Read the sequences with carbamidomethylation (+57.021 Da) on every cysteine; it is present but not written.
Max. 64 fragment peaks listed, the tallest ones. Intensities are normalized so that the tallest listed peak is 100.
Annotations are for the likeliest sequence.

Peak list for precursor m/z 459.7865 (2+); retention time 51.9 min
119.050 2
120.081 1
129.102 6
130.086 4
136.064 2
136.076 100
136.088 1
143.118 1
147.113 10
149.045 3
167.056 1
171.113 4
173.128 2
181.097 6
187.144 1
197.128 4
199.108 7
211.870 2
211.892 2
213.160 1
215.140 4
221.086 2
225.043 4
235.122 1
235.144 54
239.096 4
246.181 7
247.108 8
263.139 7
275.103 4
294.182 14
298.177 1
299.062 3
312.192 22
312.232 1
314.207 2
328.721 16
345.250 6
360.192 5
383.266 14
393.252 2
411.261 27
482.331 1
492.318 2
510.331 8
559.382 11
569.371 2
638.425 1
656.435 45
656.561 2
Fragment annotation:
136.076  immonium Y
235.144  a2
656.435  y6
411.261  PTLV internal
312.192  PTL internal
328.721  y6^2+
294.182  PTL-H2O internal
559.382  y5
147.113  y1
510.331  PTLVV internal
199.108  PT internal
246.181  y2
263.139  b2
181.097  PT-H2O internal
129.102  y1-H2O
345.250  y3
360.192  b3
130.086  y1-NH3
171.113  PT-CO internal
215.140  TL internal
197.128  TL-H2O internal
314.207  TLV internal
213.160  LV internal
187.144  TL-CO internal
638.425  y6-H2O
Best hit: VYPTLVVK, probability 0.95
Chemical formula: C45H75N9O11
Theoretical neutral mass: 917.5586 Da
Cleavages seen: 5 of 7
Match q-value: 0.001
Source protein: Radical SAM-superfamily protein (CD630_12490, Q18BB3)
Position in protein: 188-195
Taxon: Clostridioides difficile
Order not shown by the fragments: V1-Y2, T4-L5

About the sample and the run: The origin of the sample is Clostridioides difficile 630. Recorded for this sample: strain: 630; material: spores; extract: total spore proteins, urea 8 M. Digestion enzyme: trypsin. For these measurements the instrument was Q Exactive HF and fragmentation was done by HCD.